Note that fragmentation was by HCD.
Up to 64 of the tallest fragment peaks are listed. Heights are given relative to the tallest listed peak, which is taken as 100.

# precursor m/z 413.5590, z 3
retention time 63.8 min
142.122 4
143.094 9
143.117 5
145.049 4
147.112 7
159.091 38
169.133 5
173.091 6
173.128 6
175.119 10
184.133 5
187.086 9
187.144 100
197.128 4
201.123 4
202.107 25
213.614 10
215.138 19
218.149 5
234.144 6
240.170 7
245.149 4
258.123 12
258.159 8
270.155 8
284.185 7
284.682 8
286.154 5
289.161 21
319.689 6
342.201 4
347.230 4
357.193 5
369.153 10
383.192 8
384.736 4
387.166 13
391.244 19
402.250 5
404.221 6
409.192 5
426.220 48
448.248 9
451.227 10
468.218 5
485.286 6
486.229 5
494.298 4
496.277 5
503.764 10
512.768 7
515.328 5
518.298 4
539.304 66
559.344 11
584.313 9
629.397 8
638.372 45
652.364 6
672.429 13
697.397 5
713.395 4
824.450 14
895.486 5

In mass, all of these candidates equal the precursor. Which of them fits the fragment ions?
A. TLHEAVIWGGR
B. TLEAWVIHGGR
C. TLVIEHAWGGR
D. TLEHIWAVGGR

Option B.

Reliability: 0.99
Explained peaks:
m/z 175.12: y1
m/z 289.16: y3
m/z 426.22: y4
m/z 213.61: y4^2+
m/z 539.30: y5
m/z 270.16: y5^2+
m/z 638.37: y6
m/z 319.69: y6^2+
m/z 824.45: y7
m/z 895.49: y8
m/z 448.25: y8^2+
m/z 512.77: y9^2+
m/z 215.14: b2
m/z 409.19: y4-17
m/z 503.76: y9-18^2+
m/z 197.13: b2-18
m/z 187.14: a2
m/z 258.12: AW internal
m/z 258.16: WV-28 internal
m/z 286.15: WV internal
m/z 357.19: AWV internal
m/z 369.15: EAW-18 internal
m/z 387.17: EAW internal
m/z 159.09: Imm-W